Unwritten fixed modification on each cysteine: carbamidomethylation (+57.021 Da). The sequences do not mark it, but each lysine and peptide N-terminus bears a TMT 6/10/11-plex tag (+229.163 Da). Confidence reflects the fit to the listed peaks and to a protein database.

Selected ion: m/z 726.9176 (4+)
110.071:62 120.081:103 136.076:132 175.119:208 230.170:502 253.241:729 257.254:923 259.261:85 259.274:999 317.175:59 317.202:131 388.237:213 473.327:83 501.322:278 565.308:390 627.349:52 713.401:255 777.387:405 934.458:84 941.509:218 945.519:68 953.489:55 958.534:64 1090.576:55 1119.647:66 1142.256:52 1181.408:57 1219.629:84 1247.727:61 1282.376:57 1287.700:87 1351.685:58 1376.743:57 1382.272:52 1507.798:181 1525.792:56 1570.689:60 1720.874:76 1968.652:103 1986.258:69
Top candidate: SALPDLDKVMELKPDFTAAR (confident, 99%)
Modifications: only the fixed ones | Chemical formula: C122[13C]12H221N28[15N]3O37S | Protein: DnaJ homolog subfamily C member 3 (MGAL_10B059876, A0A8B6BPW4) | Species: Mytilus galloprovincialis
Fragment annotation: y1 (175.119) | y5 (565.308) | y7 (777.387) | y9 (1247.727) | y11 (1507.798) | b1 (317.202) | b2 (388.237) | b3 (501.322) | b5 (713.401) | b7 (941.509) | a3 (473.327) | immonium F (120.081) | cleaved tag (230.170)

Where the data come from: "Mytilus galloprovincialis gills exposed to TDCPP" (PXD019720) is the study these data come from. The sample was obtained from Mytilus galloprovincialis. The sample: run type: fraction series; material: gills; mixed conditions: control, solvent control (acetone) and TDCPP 10 µg/L at 7 and 28 days; extract: high pH reversed-phase peptide fraction; fraction: fraction 7. Cleavage enzyme: trypsin. Spectrometer: LTQ Orbitrap Elite.